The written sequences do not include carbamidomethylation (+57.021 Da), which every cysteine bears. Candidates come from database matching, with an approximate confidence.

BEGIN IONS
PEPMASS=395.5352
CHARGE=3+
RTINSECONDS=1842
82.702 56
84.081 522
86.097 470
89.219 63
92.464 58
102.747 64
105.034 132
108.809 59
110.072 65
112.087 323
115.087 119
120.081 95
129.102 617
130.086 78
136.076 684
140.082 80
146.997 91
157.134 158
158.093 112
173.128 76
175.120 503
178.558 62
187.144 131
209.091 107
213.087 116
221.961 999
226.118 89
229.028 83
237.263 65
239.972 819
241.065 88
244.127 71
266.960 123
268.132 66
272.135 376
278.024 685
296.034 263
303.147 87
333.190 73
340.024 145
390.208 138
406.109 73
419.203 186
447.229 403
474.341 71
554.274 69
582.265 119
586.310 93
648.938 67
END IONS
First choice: RDFYRGGASR
ID confidence: 99%
Other possibilities: none
Elemental formula: C50H77N19O15
Mass error: -0.7 ppm
Explained intensity: 31%
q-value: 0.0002
Source protein: Uncharacterized protein (LtaPh_0807300, A0A640KB24)
Annotated peaks: 112.09 is R-NH3 immonium; 120.08 is F immonium; 136.08 is Y immonium; 158.09 is y1-NH3; 175.12 is y1; 272.14 is b2; 333.19 is y3; 390.21 is y4; 419.20 is b3; 447.23 is y5; 554.27 is a4; 582.27 is b4; 586.31 is y6-NH3

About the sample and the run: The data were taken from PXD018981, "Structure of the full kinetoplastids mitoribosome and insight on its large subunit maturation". Species in the dataset: Leishmania tarentolae and Trypanosoma cruzi cruzi. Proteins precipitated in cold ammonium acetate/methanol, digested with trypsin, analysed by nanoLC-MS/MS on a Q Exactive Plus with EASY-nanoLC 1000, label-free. The proteins were cleaved with trypsin.